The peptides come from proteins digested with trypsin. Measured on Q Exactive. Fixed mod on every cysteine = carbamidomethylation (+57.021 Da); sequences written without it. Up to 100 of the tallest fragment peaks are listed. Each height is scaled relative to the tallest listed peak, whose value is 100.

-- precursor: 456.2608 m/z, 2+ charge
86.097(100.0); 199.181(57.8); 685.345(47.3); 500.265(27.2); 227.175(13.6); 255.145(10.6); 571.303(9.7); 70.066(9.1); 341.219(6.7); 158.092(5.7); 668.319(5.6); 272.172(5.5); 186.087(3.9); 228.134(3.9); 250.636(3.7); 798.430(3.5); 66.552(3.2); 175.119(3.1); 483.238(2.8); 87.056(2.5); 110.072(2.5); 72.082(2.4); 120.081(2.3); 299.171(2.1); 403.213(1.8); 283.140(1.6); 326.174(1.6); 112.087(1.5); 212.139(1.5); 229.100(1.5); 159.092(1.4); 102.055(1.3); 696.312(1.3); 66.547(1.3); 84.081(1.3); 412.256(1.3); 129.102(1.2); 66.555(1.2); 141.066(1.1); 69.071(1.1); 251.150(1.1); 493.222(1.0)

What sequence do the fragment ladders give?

The 2+ precursor at m/z 456.2608 corresponds to a neutral mass of 910.507 Da.

From the C-terminus, the y series, with water plus one proton (19.018) as its origin:
y1 175.119: +156.101 = R
y2 272.172: +97.053 = P
y3 403.213: +131.041 = M
y4 500.265: +97.052 = P
y5 571.303: +71.038 = A
y6 685.345: +114.042 = N
y7 798.430: +113.085 = L/I
What is left from the last y ion to MH+: 113.08 = L/I

Here is the b series, read from the N-terminus and starting from a proton (1.007):
b2 227.175: +226.168 = possibly L/I + L/I
b3 341.219: +114.044 = N
b4 412.256: +71.037 = A

Calculated mass 910.506 Da; matched peptide LINAPMPR. The steps do not tell L from I, so the letters chosen there are not shown by the ladders.

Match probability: 0.99
Peak annotations:
immonium P 70.066
immonium L/I 86.097
immonium N 87.056
immonium R-NH3 112.087
y1-NH3 158.092
y1 175.119
int. NA 186.087
a2 199.181
b2 227.175
int. IN 228.134
int. PM 229.100
y4 2+ 250.636
y2-NH3 255.145
y2 272.172
int. NAP 283.140
int. INA 299.171
b3 341.219
y3 403.213
b4 412.256
y4-NH3 483.238
y4 500.265
y5 571.303
y6-NH3 668.319
y6 685.345
y7 798.430